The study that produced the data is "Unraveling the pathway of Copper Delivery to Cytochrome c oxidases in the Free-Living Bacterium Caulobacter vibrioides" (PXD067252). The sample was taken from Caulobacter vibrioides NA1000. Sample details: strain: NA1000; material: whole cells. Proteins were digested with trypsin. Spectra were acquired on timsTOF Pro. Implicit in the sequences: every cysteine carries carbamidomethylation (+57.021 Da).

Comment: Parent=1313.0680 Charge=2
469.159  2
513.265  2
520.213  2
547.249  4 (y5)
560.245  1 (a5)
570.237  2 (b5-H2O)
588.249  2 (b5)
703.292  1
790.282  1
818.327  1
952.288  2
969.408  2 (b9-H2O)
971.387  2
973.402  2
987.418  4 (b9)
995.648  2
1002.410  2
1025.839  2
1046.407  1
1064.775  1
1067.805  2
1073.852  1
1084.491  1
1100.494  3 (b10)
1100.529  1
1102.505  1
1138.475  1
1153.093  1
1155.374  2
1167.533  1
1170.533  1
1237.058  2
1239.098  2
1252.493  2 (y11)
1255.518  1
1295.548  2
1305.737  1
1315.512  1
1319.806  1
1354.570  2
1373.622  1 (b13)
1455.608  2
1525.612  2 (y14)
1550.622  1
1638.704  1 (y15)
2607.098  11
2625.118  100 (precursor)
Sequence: ECANINDAVIATTDPDACFDGAER
ID confidence: 60%
Not ruled out: -
Precursor neutral mass: 2624.121 Da